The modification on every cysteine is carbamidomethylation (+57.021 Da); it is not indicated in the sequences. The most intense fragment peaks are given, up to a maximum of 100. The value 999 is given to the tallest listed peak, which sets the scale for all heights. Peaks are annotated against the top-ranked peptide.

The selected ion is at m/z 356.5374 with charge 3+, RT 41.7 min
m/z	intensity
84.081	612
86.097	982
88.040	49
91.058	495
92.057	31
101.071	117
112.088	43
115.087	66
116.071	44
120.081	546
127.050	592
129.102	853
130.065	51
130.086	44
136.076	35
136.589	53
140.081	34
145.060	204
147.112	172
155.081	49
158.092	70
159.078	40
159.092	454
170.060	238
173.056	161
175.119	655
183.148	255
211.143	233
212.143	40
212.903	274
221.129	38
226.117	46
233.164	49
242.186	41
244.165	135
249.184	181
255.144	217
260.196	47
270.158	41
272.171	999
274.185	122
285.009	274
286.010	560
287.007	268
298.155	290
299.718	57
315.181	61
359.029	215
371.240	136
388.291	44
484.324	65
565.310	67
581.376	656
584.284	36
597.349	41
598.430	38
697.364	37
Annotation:
  175.12 y1
  272.17 y2
  136.59 y2^2
  371.24 y3
  484.32 y4
  581.38 y5
  173.06 b2
  584.28 b5
  697.36 b6
  158.09 y1-NH3
  255.14 y2-NH3
  145.06 a2
  84.08 immonium K-NH3
  86.10 immonium L/I
  88.04 immonium D
  112.09 immonium R-NH3
  159.09 immonium W
Best candidate: GDWKPLVPR [75%]
Measured neutral mass: 1066.590 Da

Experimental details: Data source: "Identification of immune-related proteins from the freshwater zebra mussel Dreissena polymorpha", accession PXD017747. Source species: Dreissena polymorpha. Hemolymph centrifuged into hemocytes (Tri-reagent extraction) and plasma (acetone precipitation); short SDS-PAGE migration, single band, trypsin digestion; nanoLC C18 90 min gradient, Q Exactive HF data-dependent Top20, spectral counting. Protein cleavage by trypsin. Instrument | Q Exactive HF.